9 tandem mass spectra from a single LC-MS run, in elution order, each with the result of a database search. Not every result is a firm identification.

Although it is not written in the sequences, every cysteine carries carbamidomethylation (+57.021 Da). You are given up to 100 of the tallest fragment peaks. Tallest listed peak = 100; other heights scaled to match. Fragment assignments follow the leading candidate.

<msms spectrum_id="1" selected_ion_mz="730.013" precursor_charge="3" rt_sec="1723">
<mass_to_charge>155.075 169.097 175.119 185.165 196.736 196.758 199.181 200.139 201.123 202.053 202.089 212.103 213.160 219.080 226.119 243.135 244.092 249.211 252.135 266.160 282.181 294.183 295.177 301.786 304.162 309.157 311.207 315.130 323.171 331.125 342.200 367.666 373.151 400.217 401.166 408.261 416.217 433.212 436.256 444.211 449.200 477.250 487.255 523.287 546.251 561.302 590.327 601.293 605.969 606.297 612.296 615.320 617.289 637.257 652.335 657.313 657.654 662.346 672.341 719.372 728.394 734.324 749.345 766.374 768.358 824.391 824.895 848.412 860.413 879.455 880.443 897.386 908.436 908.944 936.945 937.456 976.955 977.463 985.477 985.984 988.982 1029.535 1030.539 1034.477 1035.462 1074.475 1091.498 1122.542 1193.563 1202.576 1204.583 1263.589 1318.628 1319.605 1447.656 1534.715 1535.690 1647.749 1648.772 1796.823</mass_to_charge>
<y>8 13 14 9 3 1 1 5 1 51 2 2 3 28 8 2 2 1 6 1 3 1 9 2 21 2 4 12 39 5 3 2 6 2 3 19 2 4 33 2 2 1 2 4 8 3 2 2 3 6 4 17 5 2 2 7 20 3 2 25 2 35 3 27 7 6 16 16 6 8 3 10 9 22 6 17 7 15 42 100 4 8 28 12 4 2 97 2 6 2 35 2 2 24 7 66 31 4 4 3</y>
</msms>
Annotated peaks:
y1 +R	175.119
y2 +E	304.162
y3 +E	433.212
y4 +K	561.302
y5 +T	662.346
y6 +G	719.372
y7 +E	848.412
y8 +E	977.463
y9 +G	1034.477
y10 +G	1091.498
y10^2+	546.251
y11 +I	1204.583
y12 +N(+0.98)	1319.605
y13 +Q	1447.656
y14 +S	1534.715
y15^2+ +I	824.391
y17^2+ +PA	908.436
y18^2+ +G	936.945
y19^2+ +P	985.477
b2 +AM(+15.99)	219.080
b4 +PG	373.151
y10-NH3	1074.475
y19-NH3^2+	976.955
b3-CH4SO	252.135
b4-CH4SO	309.157
b6-CH4SO	477.250
b7-CH4SO	590.327
b13-H2O	1193.563
GPA internal	226.119
GGE internal	244.092
PAI internal	282.181
PGPA internal	323.171
SQN(+0.98) internal	331.125
AISQ internal	400.217
EGTK internal	416.217
PGPAI internal	436.256
ISQN(+0.98) internal	444.211
PGPAIS internal	523.287
PAISQN(+0.98) internal	612.296
Peptide: AM(+15.99)PGPAISQN(+0.98)IGGEEGTKEER
Match probability: 90%
Other candidates: AM(+15.99)PGPAISQ(+0.98)NIGGEEGTKEER [5%]
The fragments leave the site open.

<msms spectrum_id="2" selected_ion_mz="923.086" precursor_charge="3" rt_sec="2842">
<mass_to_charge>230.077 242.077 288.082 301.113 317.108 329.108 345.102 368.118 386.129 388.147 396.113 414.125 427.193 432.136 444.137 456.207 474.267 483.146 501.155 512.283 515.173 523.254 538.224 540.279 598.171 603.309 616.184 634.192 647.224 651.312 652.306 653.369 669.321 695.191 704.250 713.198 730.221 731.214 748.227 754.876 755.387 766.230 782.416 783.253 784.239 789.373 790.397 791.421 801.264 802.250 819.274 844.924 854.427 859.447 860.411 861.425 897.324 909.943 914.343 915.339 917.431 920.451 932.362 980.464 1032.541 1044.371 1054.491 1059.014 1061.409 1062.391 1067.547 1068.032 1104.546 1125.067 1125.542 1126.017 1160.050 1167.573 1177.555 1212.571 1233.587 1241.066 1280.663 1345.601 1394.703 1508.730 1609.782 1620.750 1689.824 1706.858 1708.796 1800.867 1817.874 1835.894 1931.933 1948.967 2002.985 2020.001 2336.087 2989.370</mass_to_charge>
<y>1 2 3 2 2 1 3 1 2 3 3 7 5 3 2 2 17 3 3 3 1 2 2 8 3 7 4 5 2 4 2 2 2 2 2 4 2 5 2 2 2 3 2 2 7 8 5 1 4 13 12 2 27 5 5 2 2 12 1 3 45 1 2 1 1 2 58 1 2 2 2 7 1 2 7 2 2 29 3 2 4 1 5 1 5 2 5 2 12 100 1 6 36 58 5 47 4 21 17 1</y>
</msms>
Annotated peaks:
y4	474.267
y5 +E	603.309
y7 +GE	789.373
y8 +A	860.411
y9 +G	917.431
y10 +H	1054.491
y11 +I	1167.573
y12 +I	1280.663
y13 +N	1394.703
y14 +N	1508.730
y14^2+	754.876
y15 +T	1609.782
y16 +P	1706.858
y17 +E	1835.894
y18 +I	1948.967
y19 +A	2020.001
y20^2+ +N	1067.547
y22 +SD	2336.087
b3 +N(+0.98)GD	288.082
b4 +G	345.102
b5 +S	432.136
b7 +SD	634.192
b8 +N	748.227
b9 +A	819.274
b10 +I	932.362
b11 +E	1061.409
y16-NH3	1689.824
y16-H2O^2+	844.924
y17-H2O	1817.874
y17-NH3^2+	909.943
y18-NH3	1931.933
y19-NH3	2002.985
y20-NH3^2+	1059.014
y22-NH3^2+	1160.050
b5-H2O	414.125
b6-H2O	501.155
b7-H2O	616.184
b8-H2O	730.221
b8-NH3	731.214
b9-H2O	801.264
b9-NH3	802.250
b10-H2O	914.343
b10-NH3	915.339
b11-NH3	1044.371
a4	317.108
DN internal	230.077
DNA internal	301.113
SDNA internal	388.147
PTNN internal	427.193
PTNNI internal	540.279
Peptide: N(+0.98)GDGSSDNAIEPTNNIIHGAGEEPTTR
Match probability: 95%

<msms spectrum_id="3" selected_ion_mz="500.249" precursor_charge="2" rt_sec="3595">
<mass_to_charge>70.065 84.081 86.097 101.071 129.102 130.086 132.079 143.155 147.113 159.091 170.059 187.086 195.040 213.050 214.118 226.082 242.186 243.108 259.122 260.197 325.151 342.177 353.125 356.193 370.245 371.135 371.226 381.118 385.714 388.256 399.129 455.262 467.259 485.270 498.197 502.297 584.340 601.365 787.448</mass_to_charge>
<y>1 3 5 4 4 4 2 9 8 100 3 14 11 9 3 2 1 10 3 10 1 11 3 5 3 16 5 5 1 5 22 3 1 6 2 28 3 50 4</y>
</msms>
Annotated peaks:
y1 +K	147.113
y2 +L	260.197
y3 +Q	388.256
y4 +N	502.297
y5 +V	601.365
y6 +W	787.448
b2 +DN(-17.03)	213.050
b3 +W	399.129
b4 +V	498.197
y1-H2O	129.102
y1-NH3	130.086
y2-H2O	242.186
y3-H2O	370.245
y3-NH3	371.226
y4-NH3	485.270
y5-NH3	584.340
y6-NH3^2+	385.714
b2-H2O	195.040
b3-H2O	381.118
a3	371.135
VN internal	214.118
NQ internal	243.108
VNQ internal	342.177
NQL internal	356.193
VNQL internal	455.262
imm K-NH3	84.081
imm L/I	86.097
imm Q	101.071
imm W	159.091
Peptide: DN(-17.03)WVNQLK
Match probability: 75%

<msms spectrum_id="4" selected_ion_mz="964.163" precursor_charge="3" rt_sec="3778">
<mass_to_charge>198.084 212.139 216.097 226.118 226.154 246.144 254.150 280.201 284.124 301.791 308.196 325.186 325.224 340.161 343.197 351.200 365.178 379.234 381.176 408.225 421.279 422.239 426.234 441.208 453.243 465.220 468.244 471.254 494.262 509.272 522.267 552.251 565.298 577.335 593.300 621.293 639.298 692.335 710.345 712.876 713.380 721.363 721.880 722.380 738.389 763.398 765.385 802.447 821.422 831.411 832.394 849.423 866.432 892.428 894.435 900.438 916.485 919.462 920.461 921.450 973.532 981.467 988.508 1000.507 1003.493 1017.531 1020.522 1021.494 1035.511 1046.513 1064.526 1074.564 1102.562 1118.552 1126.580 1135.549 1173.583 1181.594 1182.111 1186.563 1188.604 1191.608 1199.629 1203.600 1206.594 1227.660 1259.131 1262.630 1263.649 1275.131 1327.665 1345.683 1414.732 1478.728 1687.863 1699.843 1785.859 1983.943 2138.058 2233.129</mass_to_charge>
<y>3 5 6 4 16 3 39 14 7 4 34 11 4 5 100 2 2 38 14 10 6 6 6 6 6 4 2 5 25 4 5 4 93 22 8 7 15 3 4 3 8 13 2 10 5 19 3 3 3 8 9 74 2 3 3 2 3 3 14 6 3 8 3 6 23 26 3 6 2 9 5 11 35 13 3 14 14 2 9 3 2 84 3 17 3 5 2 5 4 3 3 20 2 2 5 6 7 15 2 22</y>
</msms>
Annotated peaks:
y3 +GVA	246.144
y4 +P	343.197
y5 +Q	471.254
y9	894.435
y10 +S	981.467
y12 +PI	1191.608
y13 +A	1262.630
y17	1687.863
y21^2+	1064.526
b3 +ADP	284.124
b4 +P	381.176
b5 +I	494.262
b6 +A	565.298
b8 +PT	763.398
b10 +PQ	988.508
b11 +N	1102.562
b12 +T	1203.600
b17	1699.843
y4-H2O	325.186
y12-H2O	1173.583
y14-H2O	1345.683
b12-NH3	1186.563
NT internal	216.097
PQ internal	226.118
PGV internal	254.150
PPI internal	308.196
PQN internal	340.161
PPIA internal	379.234
NTPL internal	426.234
TPQN internal	441.208
HAQQ internal	465.220
PISSH internal	522.267
PPIAPT internal	577.335
PISSHA internal	593.300
Peptide: ADPPIAPTPQNTPLNTAPISSHAQQPGVA
Match probability: 99%

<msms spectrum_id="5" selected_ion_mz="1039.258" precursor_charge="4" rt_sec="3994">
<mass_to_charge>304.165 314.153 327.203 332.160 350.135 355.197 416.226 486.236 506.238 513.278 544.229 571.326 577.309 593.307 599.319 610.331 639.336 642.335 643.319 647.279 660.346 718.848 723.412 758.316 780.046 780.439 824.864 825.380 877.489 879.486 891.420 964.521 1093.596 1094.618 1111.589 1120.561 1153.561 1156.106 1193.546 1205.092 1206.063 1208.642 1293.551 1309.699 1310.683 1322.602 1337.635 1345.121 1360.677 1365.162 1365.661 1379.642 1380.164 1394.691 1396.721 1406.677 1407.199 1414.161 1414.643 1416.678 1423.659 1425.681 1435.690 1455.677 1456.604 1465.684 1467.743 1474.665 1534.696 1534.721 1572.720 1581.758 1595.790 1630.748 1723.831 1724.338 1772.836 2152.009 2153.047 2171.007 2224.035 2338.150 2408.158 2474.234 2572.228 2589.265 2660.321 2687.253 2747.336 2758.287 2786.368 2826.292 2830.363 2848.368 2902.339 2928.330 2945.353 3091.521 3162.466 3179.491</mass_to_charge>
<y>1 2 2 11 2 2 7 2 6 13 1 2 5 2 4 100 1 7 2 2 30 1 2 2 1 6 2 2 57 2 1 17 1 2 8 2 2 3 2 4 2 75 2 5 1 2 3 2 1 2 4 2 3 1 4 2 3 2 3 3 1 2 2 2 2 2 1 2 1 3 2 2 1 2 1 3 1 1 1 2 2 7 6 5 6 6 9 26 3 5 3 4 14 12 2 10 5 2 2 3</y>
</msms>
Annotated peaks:
y4	416.226
y5 +P	513.278
y6 +P	610.331
y7 +L	723.412
y8 +G	780.439
y9 +P	877.489
y10 +S	964.521
y11 +F	1111.589
y12 +P	1208.642
y13 +T	1309.699
y14 +S	1396.721
b4	577.309
b5 +T(+79.97)	758.316
b10	1293.551
b10^2+	647.279
b13 +AAV	1534.696
b14^2+ +N	824.864
b20^3+	780.046
b21^2+ +A	1205.092
b22 +Y	2572.228
b23 +D	2687.253
b24 +A	2758.287
b24^2+	1379.642
b32^2+	1772.836
y6-NH3	593.307
b5-H3PO4	660.346
b21-H3PO4^2+	1156.106
b22-H3PO4	2474.234
b23-H3PO4	2589.265
b24-H3PO4	2660.321
b25-H3PO4	2747.336
b25-H2O^2+	1414.161
b25-NH3^2+	1414.643
b26-H3PO4	2848.368
PFS-H2O internal	314.153
PFS internal	332.160
AYD internal	350.135
SPGL internal	355.197
PFSPG internal	486.236
PFSPGL internal	599.319
Peptide: YREKT(+79.97)PPPEDAAVNPLHQTLAYDASTPFSPGLPPPSGR
Match probability: 98%

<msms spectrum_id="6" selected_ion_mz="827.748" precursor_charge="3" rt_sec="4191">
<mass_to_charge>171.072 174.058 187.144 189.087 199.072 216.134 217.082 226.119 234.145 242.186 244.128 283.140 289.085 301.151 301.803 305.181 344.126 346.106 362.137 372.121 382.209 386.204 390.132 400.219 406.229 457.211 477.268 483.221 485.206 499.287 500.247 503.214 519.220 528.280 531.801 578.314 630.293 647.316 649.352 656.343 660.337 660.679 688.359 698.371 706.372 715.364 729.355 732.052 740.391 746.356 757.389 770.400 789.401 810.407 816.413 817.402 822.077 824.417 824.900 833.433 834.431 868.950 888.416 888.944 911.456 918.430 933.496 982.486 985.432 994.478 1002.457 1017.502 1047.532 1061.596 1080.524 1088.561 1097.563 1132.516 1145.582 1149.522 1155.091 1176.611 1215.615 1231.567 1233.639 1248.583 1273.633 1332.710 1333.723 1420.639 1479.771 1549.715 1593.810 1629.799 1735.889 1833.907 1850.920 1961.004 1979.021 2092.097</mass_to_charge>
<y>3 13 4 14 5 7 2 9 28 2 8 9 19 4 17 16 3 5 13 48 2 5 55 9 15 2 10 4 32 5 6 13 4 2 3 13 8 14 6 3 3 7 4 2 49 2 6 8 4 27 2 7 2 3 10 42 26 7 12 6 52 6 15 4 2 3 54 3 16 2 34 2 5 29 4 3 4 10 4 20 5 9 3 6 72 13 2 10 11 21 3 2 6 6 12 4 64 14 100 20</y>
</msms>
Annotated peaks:
y2 +SK	234.145
y3 +A	305.181
y4 +T	406.229
y5 +A	477.268
y6 +T	578.314
y7 +A	649.352
y8 +G	706.372
y9 +Q	834.431
y10 +V	933.496
y11 +K	1061.596
y12 +D	1176.611
y13 +G	1233.639
y14 +V	1332.710
y15 +F	1479.771
y15^2+	740.391
y16 +N	1593.810
y18 +AA	1735.889
b6	746.356
b7 +A	817.402
b8 +A	888.416
b9 +N	1002.457
b10 +F	1149.522
b11 +V	1248.583
b13 +GD	1420.639
b15^2+ +KV	824.417
y2-H2O	216.134
y8-H2O	688.359
y9-H2O	816.413
y13-H2O	1215.615
y20-NH3	1961.004
y23-NH3^2+	1145.582
b9-NH3	985.432
b10-NH3	1132.516
b11-NH3	1231.567
b15-H2O	1629.799
b19-NH3^2+	994.478
b21-NH3^2+	1080.524
parent-NH3^3+	822.077
DT-CO internal	189.087
DT-H2O internal	199.072
DT internal	217.082
IK internal	242.186
DK internal	244.128
GDK internal	301.151
VGDK internal	400.219
y14 M+1	1333.723
Peptide: (+43.01)-MDTIKNAANFVGDKVQGATATASK
Match probability: 65%

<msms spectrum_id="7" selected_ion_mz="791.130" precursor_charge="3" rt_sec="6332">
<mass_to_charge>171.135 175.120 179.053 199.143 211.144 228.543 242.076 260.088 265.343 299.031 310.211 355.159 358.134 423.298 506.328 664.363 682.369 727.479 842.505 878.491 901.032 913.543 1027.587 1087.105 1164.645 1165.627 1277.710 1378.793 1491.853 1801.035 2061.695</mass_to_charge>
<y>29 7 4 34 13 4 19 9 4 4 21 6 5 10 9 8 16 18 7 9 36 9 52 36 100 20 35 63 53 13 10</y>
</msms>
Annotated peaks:
y1 +R	175.120
y7	727.479
y8 +D	842.505
y9 +A	913.543
y10 +N	1027.587
y11 +H	1164.645
y12 +I	1277.710
y13 +T	1378.793
y14 +L	1491.853
y17 +PLV	1801.035
y17^2+	901.032
y21^2+	1087.105
b2 +VV	199.143
LP internal	211.144
N(+0.98)GS-H2O internal	242.076
N(+0.98)GS internal	260.088
PLV internal	310.211
LPLV internal	423.298
Peptide: VVN(+0.98)GSLPLVLTIHNADIIAAALR
Match probability: 90%

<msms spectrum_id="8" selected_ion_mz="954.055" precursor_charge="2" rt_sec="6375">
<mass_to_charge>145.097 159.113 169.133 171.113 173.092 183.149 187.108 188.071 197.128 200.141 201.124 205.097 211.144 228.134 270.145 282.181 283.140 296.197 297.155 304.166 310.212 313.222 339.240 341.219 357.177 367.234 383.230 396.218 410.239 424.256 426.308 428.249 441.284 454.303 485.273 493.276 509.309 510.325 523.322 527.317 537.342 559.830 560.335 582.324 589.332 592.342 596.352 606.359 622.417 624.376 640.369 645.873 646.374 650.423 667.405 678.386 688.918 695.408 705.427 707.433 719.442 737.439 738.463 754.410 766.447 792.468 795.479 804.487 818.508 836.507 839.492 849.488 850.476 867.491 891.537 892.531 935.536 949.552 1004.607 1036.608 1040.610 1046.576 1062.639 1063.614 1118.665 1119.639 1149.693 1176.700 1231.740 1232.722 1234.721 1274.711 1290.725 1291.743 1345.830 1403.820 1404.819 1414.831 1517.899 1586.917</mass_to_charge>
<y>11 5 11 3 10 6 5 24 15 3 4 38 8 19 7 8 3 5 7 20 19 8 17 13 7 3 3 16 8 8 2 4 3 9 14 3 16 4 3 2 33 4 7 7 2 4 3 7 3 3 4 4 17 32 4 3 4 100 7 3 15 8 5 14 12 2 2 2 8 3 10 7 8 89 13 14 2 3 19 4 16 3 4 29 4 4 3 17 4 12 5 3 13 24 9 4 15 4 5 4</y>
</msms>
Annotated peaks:
y1 +W	205.097
y2 +V	304.166
y10	1040.610
b2 +TA	173.092
b3 +P	270.145
b4 +L	383.230
b6 +KE	640.369
b7 +N	754.410
b8 +I	867.491
b10 +PV	1063.614
b11 +L	1176.700
b13^2+ +GG	645.873
b14 +L	1403.820
b8-H2O	849.488
b8-NH3	850.476
b10-NH3	1046.576
b16-NH3	1586.917
a2	145.097
LGG internal	228.134
APL internal	282.181
IPV internal	310.212
PLK internal	339.240
LGGL internal	341.219
ENI internal	357.177
PVLG internal	367.234
NIPV internal	424.256
LKEN internal	485.273
PVLGGL internal	537.342
PLKEN internal	582.324
PLKENI internal	695.408
Peptide: TAPLKENIPVLGGLLSVW
Match probability: 99%

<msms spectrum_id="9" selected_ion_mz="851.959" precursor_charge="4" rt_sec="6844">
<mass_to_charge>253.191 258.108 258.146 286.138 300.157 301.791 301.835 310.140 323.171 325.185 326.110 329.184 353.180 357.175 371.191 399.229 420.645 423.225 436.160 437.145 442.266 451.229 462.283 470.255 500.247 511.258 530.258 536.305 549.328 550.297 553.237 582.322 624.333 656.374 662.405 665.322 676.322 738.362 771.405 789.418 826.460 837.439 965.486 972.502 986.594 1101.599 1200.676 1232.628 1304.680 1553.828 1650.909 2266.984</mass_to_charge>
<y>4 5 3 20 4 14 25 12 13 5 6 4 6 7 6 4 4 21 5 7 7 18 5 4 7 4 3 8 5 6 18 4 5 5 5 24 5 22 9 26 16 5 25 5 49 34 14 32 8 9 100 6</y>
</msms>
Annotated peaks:
y4	462.283
y5 +S	549.328
y6 +L	662.405
y9 +PNI	986.594
y10 +D	1101.599
y11 +V	1200.676
y14 +PQQ	1553.828
y15 +P	1650.909
b2 +EQ	258.108
b3 +L	371.191
b6 +FSA	676.322
b7 +L	789.418
y12-NH3^2+	656.374
b3-H2O	353.180
b4-H2O	500.247
b7-H2O	771.405
b9-H2O	965.486
PPD internal	310.140
PPQ internal	323.171
PNI internal	325.185
LPPD internal	423.225
PPQQ internal	451.229
PPDII internal	536.305
PPQQV internal	550.297
PPQQVD internal	665.322
Peptide: EQLFSALPPDIISDVGAPPQQVDPNILSTLTK isolated at M+1
Match probability: 90%

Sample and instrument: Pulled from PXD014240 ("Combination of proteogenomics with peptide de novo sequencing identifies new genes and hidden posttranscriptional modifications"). Origin (species): Sordaria macrospora. Recorded for this sample: strain: R19027 (wild type); genotype: wild type; genome: PRJNA391581; material: mycelium; time: 7 days; medium: BMM liquid medium; method: trypsin digestion, pH 8. Proteolysis was carried out with trypsin.